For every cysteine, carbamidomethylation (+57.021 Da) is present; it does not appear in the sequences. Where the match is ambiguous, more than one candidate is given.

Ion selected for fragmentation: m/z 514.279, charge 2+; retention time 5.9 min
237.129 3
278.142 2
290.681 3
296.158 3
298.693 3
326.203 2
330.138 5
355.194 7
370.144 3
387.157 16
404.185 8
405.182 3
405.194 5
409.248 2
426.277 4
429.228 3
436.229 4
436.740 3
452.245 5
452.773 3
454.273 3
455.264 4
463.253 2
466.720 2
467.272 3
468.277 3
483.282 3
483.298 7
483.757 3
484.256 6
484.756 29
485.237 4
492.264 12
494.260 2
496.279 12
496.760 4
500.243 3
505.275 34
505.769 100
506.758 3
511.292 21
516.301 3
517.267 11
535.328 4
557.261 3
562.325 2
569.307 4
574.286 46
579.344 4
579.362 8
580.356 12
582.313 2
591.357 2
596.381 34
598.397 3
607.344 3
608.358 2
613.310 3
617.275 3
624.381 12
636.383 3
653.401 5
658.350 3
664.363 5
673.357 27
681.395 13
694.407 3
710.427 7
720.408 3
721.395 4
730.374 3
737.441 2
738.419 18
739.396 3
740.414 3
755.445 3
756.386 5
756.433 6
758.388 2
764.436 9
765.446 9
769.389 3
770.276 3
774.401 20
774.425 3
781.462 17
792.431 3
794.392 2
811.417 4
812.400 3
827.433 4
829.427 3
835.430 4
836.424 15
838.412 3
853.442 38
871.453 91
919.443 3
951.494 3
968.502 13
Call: RPTVGIGGDR, 99%
PTMs: none | Elemental formula: C42H74N16O14 | Explained intensity: 67% | Observed mass: 1026.543 Da | Order not shown by the fragments: none
Marked peaks: {"b2-NH3": 237.129, "y3-NH3": 330.138, "PTVG internal": 355.194, "y4-NH3": 387.157, "y4": 404.185, "a4": 426.277, "y9++": 436.229, "b4": 454.273, "PTVGI internal": 468.277, "a5": 483.298, "b5-NH3": 494.260, "y5-NH3": 500.243, "p-H2O++": 505.275, "p-NH3++": 505.769, "b5": 511.292, "y5": 517.267, "y6-NH3": 557.261, "y6": 574.286, "a6": 596.381, "b6-NH3": 607.344, "b6": 624.381, "a7": 653.401, "b7-NH3": 664.363, "y7": 673.357, "b7": 681.395, "a8": 710.427, "b8-H2O": 720.408, "b8-NH3": 721.395, "b8": 738.419, "y8-H2O": 756.386, "y8": 774.401, "b9-H2O": 835.430, "b9-NH3": 836.424, "b9": 853.442, "y9": 871.453}

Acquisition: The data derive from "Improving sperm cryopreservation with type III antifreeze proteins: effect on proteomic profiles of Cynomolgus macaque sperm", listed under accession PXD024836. Sample details: organism: Macaca fascicularis; material: sperm. Digestion protease: trypsin. Instrument of acquisition: timsTOF Pro.